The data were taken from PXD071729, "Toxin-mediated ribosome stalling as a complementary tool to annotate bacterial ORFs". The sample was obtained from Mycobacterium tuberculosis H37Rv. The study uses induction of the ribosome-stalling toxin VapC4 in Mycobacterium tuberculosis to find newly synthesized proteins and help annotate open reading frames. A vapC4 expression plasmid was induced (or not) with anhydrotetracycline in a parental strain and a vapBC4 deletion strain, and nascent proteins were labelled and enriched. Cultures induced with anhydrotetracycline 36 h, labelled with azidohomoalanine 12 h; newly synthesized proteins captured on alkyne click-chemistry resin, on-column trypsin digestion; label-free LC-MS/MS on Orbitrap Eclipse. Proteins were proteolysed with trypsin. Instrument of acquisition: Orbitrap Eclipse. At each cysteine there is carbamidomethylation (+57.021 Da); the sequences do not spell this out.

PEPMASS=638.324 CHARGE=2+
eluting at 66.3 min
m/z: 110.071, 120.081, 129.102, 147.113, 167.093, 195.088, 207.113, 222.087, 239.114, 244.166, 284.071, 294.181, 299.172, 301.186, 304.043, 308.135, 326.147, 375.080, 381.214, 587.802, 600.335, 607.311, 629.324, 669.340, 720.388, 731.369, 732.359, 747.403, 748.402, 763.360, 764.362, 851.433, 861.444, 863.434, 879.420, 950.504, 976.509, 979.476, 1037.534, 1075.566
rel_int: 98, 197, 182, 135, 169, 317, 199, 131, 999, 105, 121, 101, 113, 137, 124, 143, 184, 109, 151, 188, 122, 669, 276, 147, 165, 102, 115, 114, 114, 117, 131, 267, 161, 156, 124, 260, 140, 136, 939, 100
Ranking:
1. THSVMLPESFK: 99%
Chemical formula: C57H90N14O17S
Bonds covered: 9 of 10
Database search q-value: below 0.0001
Observed mass: 1274.633 Da
Order not fixed by the main ion series: P7-E8
Interpreted peaks:
- 110.071: H immonium
- 120.081: F immonium
- 129.102: y1-H2O
- 147.113: y1
- 239.114: b2
- 294.181: y2
- 308.135: b3-H2O
- 326.147: b3
- 381.214: y3
- 587.802: y10 2+
- 607.311: y5
- 629.324: parent-H2O 2+
- 669.340: b6
- 720.388: y6
- 851.433: y7
- 950.504: y8
- 1037.534: y9